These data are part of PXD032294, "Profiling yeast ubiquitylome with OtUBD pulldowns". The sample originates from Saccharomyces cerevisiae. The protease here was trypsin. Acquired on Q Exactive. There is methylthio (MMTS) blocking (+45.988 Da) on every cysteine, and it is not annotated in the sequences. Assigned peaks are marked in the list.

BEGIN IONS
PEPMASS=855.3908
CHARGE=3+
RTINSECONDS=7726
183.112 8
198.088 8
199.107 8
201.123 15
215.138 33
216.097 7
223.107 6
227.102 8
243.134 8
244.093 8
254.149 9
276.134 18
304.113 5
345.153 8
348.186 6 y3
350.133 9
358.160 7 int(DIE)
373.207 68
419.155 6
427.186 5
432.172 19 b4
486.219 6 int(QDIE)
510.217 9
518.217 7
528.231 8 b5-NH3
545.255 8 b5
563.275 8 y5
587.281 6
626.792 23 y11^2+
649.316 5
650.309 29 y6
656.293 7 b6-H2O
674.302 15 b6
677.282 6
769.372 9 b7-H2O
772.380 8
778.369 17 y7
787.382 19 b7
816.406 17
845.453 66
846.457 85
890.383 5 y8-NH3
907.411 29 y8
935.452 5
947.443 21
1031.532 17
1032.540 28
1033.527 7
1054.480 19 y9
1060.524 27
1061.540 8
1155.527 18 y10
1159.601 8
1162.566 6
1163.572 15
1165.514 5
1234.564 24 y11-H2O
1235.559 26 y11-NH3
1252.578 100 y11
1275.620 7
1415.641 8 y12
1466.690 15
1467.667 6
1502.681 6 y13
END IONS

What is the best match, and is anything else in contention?
TSQDIELFQSYPTFEQSNTNSK (prob. 0.90)

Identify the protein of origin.
Eukaryotic translation initiation factor 2A (YGR054W, P53235), residues 9 to 30.

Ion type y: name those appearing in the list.
y3, y5, y6, y7, y8, y9, y10, y11, y12 and y13.

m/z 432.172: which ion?
The ion observed at m/z 432.172 is b4. It represents the first 4 residues (TSQD), charge 1+.